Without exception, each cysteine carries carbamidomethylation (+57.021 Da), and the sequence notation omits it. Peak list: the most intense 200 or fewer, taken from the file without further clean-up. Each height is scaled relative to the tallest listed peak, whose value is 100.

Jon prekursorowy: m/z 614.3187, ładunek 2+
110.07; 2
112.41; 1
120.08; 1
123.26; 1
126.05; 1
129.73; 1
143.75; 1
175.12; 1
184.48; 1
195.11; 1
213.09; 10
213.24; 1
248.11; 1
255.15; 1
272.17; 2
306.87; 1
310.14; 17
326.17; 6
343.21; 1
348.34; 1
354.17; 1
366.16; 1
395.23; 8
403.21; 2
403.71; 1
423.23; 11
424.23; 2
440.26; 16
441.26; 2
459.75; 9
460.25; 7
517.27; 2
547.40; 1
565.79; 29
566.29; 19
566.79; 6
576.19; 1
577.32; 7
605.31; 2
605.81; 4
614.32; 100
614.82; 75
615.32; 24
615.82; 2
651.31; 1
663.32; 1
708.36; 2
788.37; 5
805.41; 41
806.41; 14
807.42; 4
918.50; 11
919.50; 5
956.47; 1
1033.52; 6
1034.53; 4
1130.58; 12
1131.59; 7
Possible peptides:
#1 PPDLPMHPAPR 99%
Modified residues: none
Elemental formula: C55H86N16O14S
Calculated mass: 1226.6230 Da
Cleavages seen: 10 of 10
From protein: Ubiquitin carboxyl-terminal hydrolase 25 (USP25, Q9UHP3)
Taxon: Homo sapiens
Matched peaks: imm H 110.07, y(1) 175.12, b(2) 195.11, internal PD 213.09, y(2)-NH3 255.15, y(2) 272.17, b(3) 310.14, internal PDL 326.17, y(3) 343.21, internal PMH 366.16, a(4) 395.23, y(7)++ 403.21, b(4) 423.23, b(4) iso1 424.23, y(4) 440.26, y(4) iso1 441.26, y(8)++ 459.75, y(8)++ iso1 460.25, y(9)++ 517.27, y(10)++ 565.79, y(10)++ iso1 566.29, y(10)++ iso2 566.79, y(5) 577.32, prec-H2O++ 605.31, prec-NH3++ 605.81, prec++ 614.32, prec++ iso1 614.82, prec++ iso2 615.32, prec++ iso3 615.82, b(6) 651.31, y(6) 708.36, b(7) 788.37, y(7) 805.41, y(7) iso1 806.41, y(7) iso2 807.42, y(8) 918.50, y(8) iso1 919.50, b(9) 956.47, y(9) 1033.52, y(9) iso1 1034.53, y(10) 1130.58, y(10) iso1 1131.59

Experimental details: In terms of species, the sample is from Homo sapiens. Fragmentation was done with HCD.